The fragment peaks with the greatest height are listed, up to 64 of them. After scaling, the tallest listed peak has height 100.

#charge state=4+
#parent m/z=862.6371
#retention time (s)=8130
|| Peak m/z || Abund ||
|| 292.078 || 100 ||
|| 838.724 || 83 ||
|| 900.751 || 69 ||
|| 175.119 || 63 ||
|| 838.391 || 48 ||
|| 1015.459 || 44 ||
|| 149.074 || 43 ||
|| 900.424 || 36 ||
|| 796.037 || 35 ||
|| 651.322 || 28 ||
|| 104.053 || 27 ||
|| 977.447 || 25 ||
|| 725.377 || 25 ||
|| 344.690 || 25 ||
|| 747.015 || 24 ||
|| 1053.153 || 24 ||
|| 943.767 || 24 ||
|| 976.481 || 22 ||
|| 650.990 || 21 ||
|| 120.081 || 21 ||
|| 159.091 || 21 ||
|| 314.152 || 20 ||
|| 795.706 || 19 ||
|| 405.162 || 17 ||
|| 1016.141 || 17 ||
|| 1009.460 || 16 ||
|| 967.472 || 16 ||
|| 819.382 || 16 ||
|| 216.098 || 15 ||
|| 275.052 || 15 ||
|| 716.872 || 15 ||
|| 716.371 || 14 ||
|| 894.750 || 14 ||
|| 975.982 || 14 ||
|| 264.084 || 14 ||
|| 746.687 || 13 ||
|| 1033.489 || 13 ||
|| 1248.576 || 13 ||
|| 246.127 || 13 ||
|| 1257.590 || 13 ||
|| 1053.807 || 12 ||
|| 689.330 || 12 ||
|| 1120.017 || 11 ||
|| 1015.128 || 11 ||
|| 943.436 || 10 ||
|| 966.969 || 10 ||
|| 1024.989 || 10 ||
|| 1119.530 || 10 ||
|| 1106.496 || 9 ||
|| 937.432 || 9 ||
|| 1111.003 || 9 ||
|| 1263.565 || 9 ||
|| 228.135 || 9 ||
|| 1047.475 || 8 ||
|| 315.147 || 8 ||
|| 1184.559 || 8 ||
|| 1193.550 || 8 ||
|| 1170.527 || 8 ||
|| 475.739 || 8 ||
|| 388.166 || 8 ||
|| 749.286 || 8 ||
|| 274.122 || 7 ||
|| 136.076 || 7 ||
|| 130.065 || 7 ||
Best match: MC[+57.0215]INTEWGAFGDDGSLEDIRTEFDRELDR (prob. 99%)
Modifications: carbamidomethylation on C2; Monoisotopic mass: 3446.5143 Da; Precursor mass error: +1.4 ppm; Explained intensity: 75%; Cleavages seen: 14 of 28; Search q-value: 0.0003
Peak assignments: 104.053 imm(M), 120.081 imm(F), 159.091 imm(W), 175.119 y1, 216.098 int NT, 228.135 int IN, 246.127 int C[+57.0215]I-CO, 264.084 a2, 274.122 int C[+57.0215]I, 292.078 b2, 315.147 int WGA, 344.690 y5^2, 388.166 int C[+57.0215]IN, 405.162 b3, 475.739 y7^2, 650.990 y16^3, 651.322 y16^3 iso1, 689.330 y17^3, 716.371 y11-H2O^2, 716.872 y11-NH3^2, 725.377 y11^2, 746.687 y19^3, 747.015 y19^3 iso1, 749.286 b6, 795.706 y20^3, 796.037 y20^3 iso1, 819.382 y21^3, 838.391 y22^3, 838.724 y22^3 iso1, 900.424 y23^3, 900.751 y23^3 iso1, 943.436 y24^3, 943.767 y24^3 iso1, 966.969 y16-H2O^2, 967.472 y16-NH3^2, 975.982 y16^2, 976.481 y16^2 iso1, 1015.128 y26^3, 1024.989 y17-NH3^2, 1033.489 y17^2, 1111.003 y19-NH3^2, 1119.530 y19^2, 1248.576 y22-NH3^2

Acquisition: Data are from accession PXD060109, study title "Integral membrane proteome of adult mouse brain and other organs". Taxon: Mus musculus. The sample: genotype: wild type; material: kidney; extract: integral membrane fraction (carbonate-extracted); time: adult. The digesting enzyme was trypsin.